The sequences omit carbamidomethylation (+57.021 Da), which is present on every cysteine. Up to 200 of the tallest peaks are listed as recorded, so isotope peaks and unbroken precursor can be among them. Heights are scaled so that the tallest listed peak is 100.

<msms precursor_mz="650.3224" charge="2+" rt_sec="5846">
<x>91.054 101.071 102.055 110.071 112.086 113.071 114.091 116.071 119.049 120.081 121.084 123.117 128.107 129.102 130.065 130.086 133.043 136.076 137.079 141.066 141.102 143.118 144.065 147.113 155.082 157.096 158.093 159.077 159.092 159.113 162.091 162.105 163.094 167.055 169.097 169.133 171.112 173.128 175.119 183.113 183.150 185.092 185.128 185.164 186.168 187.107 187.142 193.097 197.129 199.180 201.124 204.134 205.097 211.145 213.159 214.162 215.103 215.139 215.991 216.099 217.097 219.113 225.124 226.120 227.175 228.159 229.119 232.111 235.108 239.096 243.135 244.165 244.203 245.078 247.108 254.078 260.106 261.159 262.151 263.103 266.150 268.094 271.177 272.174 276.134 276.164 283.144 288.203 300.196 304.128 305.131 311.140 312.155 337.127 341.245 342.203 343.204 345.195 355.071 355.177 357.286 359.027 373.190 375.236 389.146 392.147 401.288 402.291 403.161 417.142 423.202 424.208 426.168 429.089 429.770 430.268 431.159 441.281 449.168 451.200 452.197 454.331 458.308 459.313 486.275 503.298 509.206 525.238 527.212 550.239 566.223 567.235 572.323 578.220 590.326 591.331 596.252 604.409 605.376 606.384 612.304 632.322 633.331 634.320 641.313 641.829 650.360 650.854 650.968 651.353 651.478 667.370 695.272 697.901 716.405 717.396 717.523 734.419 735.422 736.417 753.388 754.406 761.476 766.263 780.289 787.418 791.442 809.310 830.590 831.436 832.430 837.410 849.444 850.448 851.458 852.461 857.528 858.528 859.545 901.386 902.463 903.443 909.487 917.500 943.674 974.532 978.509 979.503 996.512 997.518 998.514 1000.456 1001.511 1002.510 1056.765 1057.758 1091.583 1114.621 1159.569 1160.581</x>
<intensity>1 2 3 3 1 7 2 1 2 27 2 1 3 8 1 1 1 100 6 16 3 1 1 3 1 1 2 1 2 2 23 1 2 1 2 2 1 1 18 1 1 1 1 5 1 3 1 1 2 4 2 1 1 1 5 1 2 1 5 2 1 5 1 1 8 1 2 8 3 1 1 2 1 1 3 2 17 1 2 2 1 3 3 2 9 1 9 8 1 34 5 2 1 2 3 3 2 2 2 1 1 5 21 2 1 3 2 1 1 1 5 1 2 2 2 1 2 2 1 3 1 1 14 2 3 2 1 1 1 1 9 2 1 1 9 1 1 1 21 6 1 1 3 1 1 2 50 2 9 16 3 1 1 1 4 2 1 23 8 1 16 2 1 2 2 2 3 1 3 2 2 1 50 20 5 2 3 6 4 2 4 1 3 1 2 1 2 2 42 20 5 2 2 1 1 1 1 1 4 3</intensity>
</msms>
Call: (+26)-GGYFDEFGIIR [probable]
PTMs: an acetaldehyde adduct on the N-terminus
Calculated monoisotopic mass: 1298.6295 Da
Matched intensity: 56%
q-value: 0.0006
Measured neutral mass: 1298.630 Da
Labelled peaks:
imm E	102.06
imm R-NH3	112.09
a2	113.07
imm F	120.08
imm F isotope	121.08
imm Y	136.08
imm Y isotope	137.08
b2	141.07
int(GI-CO)	143.12
y1-NH3	158.09
int(GI)	171.11
y1	175.12
int(II-CO)	199.18
int(FG)	205.10
int(II)	227.18
int(FD-CO)	235.11
int(DE)	245.08
int(FD)	263.10
y2-NH3	271.18
a3	276.13
int(YF-CO)	283.14
y2	288.20
b3	304.13
b3 isotope	305.13
int(YF)	311.14
int(FDE)	392.15
y3	401.29
y3 isotope	402.29
a4	423.20
a4 isotope	424.21
int(YFD)	426.17
y4-NH3	441.28
int(DEFG)	449.17
b4	451.20
y4	458.31
y4 isotope	459.31
b5	566.22
y5	605.38
y5 isotope	606.38
precursor-H2O++	641.31
b6	695.27
y6-H2O	716.41
y6-NH3	717.40
y6	734.42
y6 isotope	735.42
y7-H2O	831.44
y7	849.44
y7 isotope	850.45
y7 2nd isotope	851.46
y7 3rd isotope	852.46
y8-H2O	978.51
y8	996.51
y8 isotope	997.52
y8 2nd isotope	998.51
y9	1159.57
y9 isotope	1160.58

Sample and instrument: The sample was prepared from Mus musculus. Experimental condition: strain: C57BL/6; material: jejunum enterocytes. The peptides result from digestion with trypsin. Fragmentation = HCD.